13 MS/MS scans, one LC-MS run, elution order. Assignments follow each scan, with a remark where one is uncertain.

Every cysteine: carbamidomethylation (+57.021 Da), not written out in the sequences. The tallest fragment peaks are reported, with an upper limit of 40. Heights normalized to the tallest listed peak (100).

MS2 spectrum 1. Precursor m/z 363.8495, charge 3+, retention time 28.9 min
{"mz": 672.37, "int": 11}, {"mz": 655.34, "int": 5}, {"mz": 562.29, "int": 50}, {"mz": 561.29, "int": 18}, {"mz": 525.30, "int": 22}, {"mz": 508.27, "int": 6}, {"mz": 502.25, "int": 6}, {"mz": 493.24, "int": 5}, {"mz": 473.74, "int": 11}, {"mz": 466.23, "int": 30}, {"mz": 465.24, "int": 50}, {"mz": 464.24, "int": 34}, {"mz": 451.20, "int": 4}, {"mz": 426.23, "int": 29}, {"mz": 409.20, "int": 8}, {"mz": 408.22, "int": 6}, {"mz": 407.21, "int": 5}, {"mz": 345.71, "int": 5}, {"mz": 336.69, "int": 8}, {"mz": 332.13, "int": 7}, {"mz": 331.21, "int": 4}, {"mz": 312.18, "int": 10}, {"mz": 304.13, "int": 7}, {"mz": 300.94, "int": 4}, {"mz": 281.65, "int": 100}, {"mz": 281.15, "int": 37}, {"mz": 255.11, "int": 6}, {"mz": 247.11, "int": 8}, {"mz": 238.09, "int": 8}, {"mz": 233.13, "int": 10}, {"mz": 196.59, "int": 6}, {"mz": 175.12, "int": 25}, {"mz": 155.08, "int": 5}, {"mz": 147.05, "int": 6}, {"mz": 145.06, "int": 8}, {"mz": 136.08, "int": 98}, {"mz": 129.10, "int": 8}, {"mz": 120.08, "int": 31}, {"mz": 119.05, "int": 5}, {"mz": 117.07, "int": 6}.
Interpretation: none found

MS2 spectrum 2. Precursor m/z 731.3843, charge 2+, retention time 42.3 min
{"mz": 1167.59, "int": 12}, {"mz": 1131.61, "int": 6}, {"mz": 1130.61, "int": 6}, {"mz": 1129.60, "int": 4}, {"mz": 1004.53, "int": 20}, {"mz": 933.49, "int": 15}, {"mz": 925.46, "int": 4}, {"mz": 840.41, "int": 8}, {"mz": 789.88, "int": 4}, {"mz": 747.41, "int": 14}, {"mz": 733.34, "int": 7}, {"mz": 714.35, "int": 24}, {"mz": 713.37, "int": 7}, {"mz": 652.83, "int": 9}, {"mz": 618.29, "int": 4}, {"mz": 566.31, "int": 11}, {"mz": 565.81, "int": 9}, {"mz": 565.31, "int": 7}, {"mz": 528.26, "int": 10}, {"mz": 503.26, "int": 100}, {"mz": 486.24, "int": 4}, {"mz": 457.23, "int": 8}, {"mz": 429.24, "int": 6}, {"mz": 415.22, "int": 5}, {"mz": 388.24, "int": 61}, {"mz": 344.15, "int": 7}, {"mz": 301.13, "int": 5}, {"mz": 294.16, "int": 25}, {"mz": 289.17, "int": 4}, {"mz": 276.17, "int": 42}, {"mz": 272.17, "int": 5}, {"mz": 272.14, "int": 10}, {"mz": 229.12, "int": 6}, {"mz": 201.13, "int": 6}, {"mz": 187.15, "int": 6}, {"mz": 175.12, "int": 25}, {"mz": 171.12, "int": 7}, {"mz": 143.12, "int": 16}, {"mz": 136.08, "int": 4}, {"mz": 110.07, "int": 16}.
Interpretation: VGHYAWGTVVDTR as its M+1 isotope
P(correct): 99%
Mods: none
Chemical formula: C66H97N19O19
Taxon: Carnobacterium maltaromaticum
Matched peaks:
- H immonium, 110.07
- Y immonium, 136.08
- y_1, 175.12
- int. TV, 201.13
- y_2, 276.17
- b_3, 294.16
- int. HY, 301.13
- int. TVVD, 415.22
- b_4, 457.23
- b_5, 528.26
- y_11++, 652.83
- b_6, 714.35
- y_7, 747.41
- y_8, 933.49
- y_9, 1004.53
- y_10, 1167.59

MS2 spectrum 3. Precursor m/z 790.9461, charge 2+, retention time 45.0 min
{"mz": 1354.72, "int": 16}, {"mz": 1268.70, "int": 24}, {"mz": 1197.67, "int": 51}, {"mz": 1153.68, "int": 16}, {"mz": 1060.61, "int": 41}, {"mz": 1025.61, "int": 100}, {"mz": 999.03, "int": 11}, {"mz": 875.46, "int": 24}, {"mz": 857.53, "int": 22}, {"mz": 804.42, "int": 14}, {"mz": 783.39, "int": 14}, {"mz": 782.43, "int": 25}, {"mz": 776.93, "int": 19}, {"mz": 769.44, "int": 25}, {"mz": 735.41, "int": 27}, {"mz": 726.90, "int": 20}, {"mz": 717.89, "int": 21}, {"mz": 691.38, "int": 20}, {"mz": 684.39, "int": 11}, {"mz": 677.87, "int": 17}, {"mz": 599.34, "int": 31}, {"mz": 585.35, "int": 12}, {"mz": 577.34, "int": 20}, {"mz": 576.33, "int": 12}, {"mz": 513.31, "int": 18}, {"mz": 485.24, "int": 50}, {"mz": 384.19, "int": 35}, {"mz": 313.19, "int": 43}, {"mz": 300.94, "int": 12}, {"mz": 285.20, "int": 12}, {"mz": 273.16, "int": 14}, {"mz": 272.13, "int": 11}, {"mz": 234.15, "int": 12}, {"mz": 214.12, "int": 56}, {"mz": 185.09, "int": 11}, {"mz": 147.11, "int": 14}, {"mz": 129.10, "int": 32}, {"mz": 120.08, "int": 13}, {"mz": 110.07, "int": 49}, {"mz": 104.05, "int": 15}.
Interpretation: (carb)-GLVDGAPAPIKEGVSK
P(correct): 35%
Next best: another sequence or form - 65%
Matched peaks:
- y_1-H2O, 129.10
- y_1, 147.11
- b_2, 214.12
- y_2, 234.15
- int. VDG, 272.13
- a_3, 285.20
- b_3, 313.19
- b_5, 485.24
- y_10++, 513.31
- y_12++, 577.34
- y_14++, 684.39
- b_15++, 717.89
- parent-NH3++, 782.43
- y_8, 857.53
- y_10, 1025.61
- y_12, 1153.68
- y_13, 1268.70

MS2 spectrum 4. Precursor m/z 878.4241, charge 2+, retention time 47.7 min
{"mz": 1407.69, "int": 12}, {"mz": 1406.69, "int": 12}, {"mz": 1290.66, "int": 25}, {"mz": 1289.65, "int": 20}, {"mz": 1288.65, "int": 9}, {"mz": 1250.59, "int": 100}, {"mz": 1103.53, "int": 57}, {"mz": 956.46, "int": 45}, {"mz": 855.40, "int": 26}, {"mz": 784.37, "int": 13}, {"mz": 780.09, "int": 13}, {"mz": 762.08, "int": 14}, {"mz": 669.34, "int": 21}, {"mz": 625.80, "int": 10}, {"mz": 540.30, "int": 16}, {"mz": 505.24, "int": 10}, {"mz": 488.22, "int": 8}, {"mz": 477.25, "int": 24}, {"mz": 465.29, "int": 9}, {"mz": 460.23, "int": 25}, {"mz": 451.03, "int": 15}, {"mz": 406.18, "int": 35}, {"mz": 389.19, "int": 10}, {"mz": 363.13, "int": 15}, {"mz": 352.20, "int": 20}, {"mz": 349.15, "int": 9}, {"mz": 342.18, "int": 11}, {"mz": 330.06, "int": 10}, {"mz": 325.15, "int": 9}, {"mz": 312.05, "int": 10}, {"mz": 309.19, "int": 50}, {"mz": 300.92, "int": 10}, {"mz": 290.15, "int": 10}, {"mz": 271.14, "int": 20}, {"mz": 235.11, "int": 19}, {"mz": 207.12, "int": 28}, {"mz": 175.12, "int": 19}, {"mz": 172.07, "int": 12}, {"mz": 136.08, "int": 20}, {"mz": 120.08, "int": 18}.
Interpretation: AYNGVFFTADEHIDR as its M+1 isotope
P(correct): 99%
Mods: none
Chemical formula: C79H111N21O25
Taxon: Carnobacterium maltaromaticum
Matched peaks:
- F immonium, 120.08
- Y immonium, 136.08
- int. NG, 172.07
- y_1, 175.12
- a_2, 207.12
- b_2, 235.11
- int. NGV, 271.14
- y_2, 290.15
- b_3, 349.15
- b_4, 406.18
- a_5, 477.25
- b_5-NH3, 488.22
- b_5, 505.24
- y_4, 540.30
- y_10++, 625.80
- y_5, 669.34
- y_6, 784.37
- y_7, 855.40
- y_8, 956.46
- y_9, 1103.53
- y_10, 1250.59
- y_12, 1406.69
- y_12 isotope, 1407.69

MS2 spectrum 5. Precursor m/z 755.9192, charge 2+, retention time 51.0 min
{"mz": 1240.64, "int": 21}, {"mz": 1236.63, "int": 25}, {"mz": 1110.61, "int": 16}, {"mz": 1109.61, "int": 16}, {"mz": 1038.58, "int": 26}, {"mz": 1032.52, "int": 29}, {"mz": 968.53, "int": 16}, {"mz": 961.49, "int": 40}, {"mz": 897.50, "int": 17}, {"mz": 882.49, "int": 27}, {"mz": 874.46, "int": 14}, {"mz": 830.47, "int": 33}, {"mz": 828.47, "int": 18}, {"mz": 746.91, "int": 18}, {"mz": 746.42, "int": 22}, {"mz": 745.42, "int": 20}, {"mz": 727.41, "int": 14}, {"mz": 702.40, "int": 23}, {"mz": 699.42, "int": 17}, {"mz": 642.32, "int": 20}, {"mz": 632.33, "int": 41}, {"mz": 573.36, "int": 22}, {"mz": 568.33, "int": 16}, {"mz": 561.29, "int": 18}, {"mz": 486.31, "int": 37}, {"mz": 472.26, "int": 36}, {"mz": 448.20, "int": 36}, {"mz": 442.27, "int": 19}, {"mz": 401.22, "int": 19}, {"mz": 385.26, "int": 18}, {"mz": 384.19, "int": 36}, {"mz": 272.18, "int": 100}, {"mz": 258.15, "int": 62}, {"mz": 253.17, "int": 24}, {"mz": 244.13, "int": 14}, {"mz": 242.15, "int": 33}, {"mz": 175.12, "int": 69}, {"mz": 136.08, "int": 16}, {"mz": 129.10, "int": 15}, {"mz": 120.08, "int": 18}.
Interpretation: IRSDLTFYLPER as its M+1 isotope
P(correct): 80%
Next best: another sequence or form - 20%
Matched peaks:
- F immonium, 120.08
- Y immonium, 136.08
- y_1, 175.12
- b_2-NH3, 253.17
- y_3-NH3, 384.19
- y_3, 401.22
- b_4, 472.26
- parent-H2O++, 746.42
- parent-NH3++, 746.91
- y_8, 1038.58
- b_9, 1109.61
- b_9 isotope, 1110.61
- y_10, 1240.64

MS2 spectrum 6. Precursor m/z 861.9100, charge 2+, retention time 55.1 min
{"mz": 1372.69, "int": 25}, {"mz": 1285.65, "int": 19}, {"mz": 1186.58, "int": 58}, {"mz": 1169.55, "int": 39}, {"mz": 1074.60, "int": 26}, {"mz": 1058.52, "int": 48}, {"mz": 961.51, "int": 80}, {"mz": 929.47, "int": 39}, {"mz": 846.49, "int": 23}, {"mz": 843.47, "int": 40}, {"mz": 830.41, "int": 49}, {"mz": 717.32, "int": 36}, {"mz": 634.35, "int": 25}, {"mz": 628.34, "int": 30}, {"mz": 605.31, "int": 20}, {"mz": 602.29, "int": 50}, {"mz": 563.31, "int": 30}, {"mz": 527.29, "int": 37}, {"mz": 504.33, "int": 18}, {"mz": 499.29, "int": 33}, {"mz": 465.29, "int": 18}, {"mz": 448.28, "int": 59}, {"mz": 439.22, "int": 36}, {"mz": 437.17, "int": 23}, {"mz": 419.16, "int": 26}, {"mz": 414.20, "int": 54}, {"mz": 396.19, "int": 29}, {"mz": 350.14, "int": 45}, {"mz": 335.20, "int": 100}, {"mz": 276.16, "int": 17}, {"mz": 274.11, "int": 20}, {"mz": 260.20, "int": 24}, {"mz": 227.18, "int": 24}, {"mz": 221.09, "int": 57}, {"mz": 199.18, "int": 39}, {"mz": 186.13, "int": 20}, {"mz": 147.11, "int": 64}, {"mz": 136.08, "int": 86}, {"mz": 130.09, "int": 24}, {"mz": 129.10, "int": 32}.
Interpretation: YGESVQEVLDYYEK as its M+1 isotope
P(correct): 99%
Mods: none
Chemical formula: C78H112N16O28
Taxon: Carnobacterium maltaromaticum
Matched peaks:
- y_1-H2O, 129.10
- y_1-NH3, 130.09
- Y immonium, 136.08
- y_1, 147.11
- b_2, 221.09
- int. GES, 274.11
- y_2, 276.16
- b_3, 350.14
- b_4-H2O, 419.16
- b_4, 437.17
- y_3, 439.22
- y_4, 602.29
- y_5, 717.32
- y_6, 830.41
- y_7, 929.47
- y_8, 1058.52
- y_9-NH3, 1169.55
- y_9, 1186.58
- y_10, 1285.65
- y_11, 1372.69

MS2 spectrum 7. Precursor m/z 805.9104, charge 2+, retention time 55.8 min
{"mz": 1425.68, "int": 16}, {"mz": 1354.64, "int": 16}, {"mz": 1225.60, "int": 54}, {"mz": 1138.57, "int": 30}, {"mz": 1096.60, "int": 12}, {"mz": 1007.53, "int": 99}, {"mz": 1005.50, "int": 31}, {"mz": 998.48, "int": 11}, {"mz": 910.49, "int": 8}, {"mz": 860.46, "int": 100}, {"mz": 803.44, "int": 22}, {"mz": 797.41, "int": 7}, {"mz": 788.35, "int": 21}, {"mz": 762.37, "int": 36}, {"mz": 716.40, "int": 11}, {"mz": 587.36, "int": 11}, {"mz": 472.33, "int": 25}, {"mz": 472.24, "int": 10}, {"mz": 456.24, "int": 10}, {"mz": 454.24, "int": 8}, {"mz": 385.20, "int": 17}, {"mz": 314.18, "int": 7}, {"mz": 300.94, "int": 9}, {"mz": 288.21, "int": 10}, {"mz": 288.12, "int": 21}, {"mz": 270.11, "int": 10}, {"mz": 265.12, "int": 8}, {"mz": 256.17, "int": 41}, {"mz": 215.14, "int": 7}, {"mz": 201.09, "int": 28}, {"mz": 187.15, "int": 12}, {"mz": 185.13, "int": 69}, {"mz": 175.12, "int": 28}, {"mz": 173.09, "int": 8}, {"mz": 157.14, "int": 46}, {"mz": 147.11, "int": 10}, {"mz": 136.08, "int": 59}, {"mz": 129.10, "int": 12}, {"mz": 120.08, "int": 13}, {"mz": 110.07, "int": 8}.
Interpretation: ALAESMFGSEDALIR as its M+1 isotope
P(correct): 99%
Mods: none
Chemical formula: C69H112N18O24S
Taxon: Carnobacterium maltaromaticum
Matched peaks:
- F immonium, 120.08
- a_2, 157.14
- int. AE-CO, 173.09
- y_1, 175.12
- b_2, 185.13
- int. AE, 201.09
- b_3, 256.17
- int. AES-H2O, 270.11
- int. AES, 288.12
- y_2, 288.21
- int. LAE, 314.18
- b_5-H2O, 454.24
- b_5, 472.24
- y_4, 472.33
- y_5, 587.36
- y_6, 716.40
- y_7, 803.44
- y_8, 860.46
- y_9, 1007.53
- y_10, 1138.57
- y_11, 1225.60
- y_12, 1354.64
- y_13, 1425.68

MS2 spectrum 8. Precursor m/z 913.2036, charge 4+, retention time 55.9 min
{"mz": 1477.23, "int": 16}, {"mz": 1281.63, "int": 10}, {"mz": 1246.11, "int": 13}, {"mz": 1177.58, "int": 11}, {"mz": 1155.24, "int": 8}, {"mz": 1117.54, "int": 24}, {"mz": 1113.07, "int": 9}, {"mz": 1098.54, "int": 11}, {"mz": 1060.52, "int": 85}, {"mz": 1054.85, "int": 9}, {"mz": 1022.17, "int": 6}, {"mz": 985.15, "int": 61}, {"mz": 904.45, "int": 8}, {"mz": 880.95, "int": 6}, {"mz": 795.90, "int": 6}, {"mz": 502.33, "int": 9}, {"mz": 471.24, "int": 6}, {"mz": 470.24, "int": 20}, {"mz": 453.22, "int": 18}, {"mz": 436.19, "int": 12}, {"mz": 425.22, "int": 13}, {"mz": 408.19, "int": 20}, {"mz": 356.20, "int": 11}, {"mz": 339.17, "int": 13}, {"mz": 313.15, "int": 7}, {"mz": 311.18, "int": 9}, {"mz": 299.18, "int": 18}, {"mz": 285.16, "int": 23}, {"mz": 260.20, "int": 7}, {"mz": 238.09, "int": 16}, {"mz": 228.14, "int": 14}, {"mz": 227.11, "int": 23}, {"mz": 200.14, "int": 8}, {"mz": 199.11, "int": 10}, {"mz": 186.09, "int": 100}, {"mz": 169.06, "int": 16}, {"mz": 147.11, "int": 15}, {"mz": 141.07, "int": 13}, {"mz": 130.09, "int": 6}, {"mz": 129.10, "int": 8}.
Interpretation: ANLGNPEPFFAHESETNWQSFTVTNRGDELLK as its M+1 isotope
P(correct): 90%
Mods: none
Chemical formula: C162H238N44O53
Taxon: Carnobacterium maltaromaticum
Matched peaks:
- y_1-H2O, 129.10
- y_1-NH3, 130.09
- y_1, 147.11
- b_2-NH3, 169.06
- b_2, 186.09
- int. PE-CO, 199.11
- int. NL-CO, 200.14
- int. PE, 227.11
- int. NL, 228.14
- y_2, 260.20
- int. NLG, 285.16
- b_3, 299.18
- b_4-NH3, 339.17
- b_4, 356.20
- b_5-NH3, 453.22
- b_5, 470.24
- y_4, 502.33
- y_25+++, 985.15
- y_27+++, 1060.52
- y_28+++, 1098.54
- y_19++, 1113.07
- y_29+++, 1117.54
- y_30+++, 1155.24
- y_20++, 1177.58
- y_21++, 1246.11
- y_22++, 1281.63
- y_25++, 1477.23

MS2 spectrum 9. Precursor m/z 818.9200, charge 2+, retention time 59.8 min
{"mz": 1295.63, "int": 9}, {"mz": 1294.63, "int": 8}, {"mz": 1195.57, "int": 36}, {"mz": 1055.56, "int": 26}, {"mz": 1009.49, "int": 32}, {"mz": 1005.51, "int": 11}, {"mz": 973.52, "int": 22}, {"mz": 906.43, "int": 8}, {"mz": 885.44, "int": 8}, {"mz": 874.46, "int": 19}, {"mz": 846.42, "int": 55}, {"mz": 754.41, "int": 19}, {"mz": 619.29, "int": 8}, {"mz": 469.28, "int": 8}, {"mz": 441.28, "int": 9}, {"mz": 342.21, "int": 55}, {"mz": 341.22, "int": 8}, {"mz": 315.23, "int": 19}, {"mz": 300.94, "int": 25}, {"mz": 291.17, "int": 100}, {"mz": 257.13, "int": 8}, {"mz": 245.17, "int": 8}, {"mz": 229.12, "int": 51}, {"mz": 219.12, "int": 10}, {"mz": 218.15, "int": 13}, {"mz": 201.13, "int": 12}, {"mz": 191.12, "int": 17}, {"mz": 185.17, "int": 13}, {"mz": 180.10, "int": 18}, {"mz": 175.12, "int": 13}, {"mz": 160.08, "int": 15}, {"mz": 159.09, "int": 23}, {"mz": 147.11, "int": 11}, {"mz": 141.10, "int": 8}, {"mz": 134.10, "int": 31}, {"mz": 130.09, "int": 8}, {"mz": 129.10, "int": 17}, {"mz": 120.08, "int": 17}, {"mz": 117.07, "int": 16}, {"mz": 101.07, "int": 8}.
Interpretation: VELVWYPAWTTDR as its M+1 isotope
P(correct): 90%
Mods: none
Chemical formula: C78H110N18O21
Matched peaks:
- W immonium, 159.09
- y_1, 175.12
- a_2, 201.13
- b_2, 229.12
- b_3, 342.21
- b_4, 441.28
- y_7, 846.42
- y_8, 1009.49
- y_9, 1195.57

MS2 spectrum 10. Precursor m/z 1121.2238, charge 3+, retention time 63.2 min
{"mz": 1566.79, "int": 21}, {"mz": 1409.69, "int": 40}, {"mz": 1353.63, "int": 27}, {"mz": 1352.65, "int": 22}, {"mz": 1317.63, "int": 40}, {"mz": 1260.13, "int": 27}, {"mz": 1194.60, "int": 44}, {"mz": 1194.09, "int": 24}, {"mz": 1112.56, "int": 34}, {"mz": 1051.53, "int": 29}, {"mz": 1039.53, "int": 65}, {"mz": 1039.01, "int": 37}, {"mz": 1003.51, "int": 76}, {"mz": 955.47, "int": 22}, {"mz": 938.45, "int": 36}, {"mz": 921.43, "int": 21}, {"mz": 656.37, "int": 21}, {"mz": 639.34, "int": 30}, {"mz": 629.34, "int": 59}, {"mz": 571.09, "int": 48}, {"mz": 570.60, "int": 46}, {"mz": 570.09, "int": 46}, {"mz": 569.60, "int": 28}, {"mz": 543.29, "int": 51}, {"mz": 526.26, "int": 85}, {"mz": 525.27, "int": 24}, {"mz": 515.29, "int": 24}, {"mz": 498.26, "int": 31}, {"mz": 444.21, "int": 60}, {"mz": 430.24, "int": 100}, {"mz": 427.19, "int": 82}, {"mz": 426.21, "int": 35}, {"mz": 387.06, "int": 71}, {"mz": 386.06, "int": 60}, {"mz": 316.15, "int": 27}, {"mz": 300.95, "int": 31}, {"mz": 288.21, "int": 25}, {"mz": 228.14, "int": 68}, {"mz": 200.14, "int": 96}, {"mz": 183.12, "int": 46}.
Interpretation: QVTDVLADMYFAPTIESEANLLQENHPADK as its M+2 isotope
P(correct): 90%
Mods: none
Chemical formula: C147H227N37O51S
Taxon: Carnobacterium maltaromaticum
Matched peaks:
- a_2, 200.14
- b_2, 228.14
- y_3-NH3, 316.15
- b_4-H2O, 426.21
- b_4-NH3, 427.19
- y_4, 430.24
- b_4, 444.21
- a_5, 515.29
- b_5-H2O, 525.27
- b_5-NH3, 526.26
- b_5, 543.29
- b_6-NH3, 639.34
- b_6, 656.37
- y_8, 938.45
- b_9-H2O, 955.47
- y_18++, 1003.51
- y_9, 1051.53
- y_20++, 1112.56
- y_21++, 1194.09
- y_21++ isotope, 1194.60
- y_24++, 1352.65

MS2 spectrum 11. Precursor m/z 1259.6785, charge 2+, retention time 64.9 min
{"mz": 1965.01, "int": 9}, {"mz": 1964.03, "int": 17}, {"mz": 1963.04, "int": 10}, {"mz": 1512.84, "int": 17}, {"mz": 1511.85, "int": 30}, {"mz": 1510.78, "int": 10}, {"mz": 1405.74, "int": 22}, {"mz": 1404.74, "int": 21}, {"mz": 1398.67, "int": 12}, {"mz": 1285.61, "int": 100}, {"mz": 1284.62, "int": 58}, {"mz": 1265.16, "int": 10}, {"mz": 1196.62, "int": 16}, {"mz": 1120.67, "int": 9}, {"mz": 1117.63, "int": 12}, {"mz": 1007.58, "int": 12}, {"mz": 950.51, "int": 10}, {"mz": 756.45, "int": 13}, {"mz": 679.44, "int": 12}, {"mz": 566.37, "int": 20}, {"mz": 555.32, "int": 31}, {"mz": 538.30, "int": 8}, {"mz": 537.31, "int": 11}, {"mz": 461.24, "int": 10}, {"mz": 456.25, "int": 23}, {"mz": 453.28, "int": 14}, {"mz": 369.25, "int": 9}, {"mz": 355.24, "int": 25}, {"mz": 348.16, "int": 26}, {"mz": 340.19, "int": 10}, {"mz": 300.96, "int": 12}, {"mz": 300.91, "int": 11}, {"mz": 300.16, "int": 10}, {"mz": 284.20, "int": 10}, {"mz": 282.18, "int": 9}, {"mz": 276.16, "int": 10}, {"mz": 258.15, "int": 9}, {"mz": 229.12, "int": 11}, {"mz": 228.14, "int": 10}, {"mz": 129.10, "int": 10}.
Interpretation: EVLNVPELILIPCGN(deam)GDEIVAPR
P(correct): 65%
Next best: another sequence or form - 35%
Matched peaks:
- b_2, 229.12
- int. IVA, 284.20
- int. PEL, 340.19
- int. PELI, 453.28
- b_4, 456.25
- b_5-H2O, 537.31
- b_5-NH3, 538.30
- b_5, 555.32
- int. PELILI, 679.44
- b_9, 1007.58
- b_10, 1120.67
- y_12, 1285.61
- y_13, 1398.67
- y_18, 1964.03

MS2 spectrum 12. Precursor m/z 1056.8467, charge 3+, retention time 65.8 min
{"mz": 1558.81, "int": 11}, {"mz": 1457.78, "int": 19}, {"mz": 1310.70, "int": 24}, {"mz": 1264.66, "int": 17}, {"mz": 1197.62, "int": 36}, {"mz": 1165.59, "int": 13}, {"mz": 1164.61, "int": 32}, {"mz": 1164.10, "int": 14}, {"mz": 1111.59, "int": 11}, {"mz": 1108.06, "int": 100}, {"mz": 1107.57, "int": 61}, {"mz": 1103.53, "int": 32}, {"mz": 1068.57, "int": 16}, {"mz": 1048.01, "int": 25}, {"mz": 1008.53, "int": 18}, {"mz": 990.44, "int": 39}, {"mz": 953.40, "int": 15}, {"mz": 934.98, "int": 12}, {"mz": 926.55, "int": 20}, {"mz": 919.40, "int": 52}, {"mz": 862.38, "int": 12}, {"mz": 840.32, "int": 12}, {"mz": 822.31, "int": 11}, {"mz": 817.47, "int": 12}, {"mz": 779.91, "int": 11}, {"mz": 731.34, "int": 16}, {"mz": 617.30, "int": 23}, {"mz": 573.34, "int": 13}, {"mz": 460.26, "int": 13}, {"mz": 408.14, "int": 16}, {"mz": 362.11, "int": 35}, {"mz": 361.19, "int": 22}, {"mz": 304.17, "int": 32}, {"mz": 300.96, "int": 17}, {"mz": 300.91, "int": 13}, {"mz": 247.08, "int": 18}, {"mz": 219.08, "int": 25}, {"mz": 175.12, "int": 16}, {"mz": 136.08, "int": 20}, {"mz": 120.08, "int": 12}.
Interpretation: DMDYDSLLPALEAGKVDMVIAGMNPTDER as its M+2 isotope
P(correct): 90%
Mods: none
Chemical formula: C134H216N34O48S3
Taxon: Carnobacterium maltaromaticum
Matched peaks:
- Y immonium, 136.08
- y_1, 175.12
- a_2, 219.08
- b_2, 247.08
- y_2, 304.17
- b_3, 362.11
- y_5, 617.30
- y_6, 731.34
- b_7-H2O, 822.31
- b_7, 840.32
- y_7, 862.38
- y_8, 919.40
- b_8, 953.40
- y_9, 990.44
- y_10, 1103.53
- y_21++, 1107.57
- y_21++ isotope, 1108.06
- y_22++, 1164.10
- y_22++ isotope, 1164.61

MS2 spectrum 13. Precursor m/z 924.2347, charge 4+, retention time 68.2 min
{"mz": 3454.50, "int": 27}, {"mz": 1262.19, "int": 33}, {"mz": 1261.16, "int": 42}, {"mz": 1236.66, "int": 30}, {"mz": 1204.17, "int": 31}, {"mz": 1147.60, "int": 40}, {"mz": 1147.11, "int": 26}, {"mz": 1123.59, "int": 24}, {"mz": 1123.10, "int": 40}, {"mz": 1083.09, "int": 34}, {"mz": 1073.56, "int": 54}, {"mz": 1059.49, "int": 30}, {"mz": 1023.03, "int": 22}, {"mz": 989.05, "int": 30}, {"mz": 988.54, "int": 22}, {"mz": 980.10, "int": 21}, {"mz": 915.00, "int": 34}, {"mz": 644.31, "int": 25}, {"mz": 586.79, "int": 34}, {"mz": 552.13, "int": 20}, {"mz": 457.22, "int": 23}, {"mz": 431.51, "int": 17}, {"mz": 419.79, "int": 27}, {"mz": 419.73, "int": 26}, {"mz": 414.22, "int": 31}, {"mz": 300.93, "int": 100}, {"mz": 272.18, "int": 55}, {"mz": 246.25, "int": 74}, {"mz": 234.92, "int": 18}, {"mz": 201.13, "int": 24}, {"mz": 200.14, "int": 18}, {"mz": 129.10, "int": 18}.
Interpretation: GDRQPEFTQIDIETSFLEAEEIQDLTEGLLKK as its M+1 isotope
P(correct): 60%
Next best: another sequence or form - 40%
Matched peaks:
- y_1-H2O, 129.10
- b_4, 457.22
- b_10++, 586.79
- b_11++, 644.31
- y_16++, 915.00
- y_17++, 988.54
- y_17++ isotope, 989.05
- b_9, 1059.49
- y_19-H2O++, 1073.56
- y_20++, 1147.11
- y_22++, 1261.16

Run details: Conditions of this sample: material: bacterial cells; medium: meat simulation medium; time: exponential growth phase. Enzymatic digestion was performed using trypsin. Instrument: Q Exactive HF-X (fragmentation by HCD).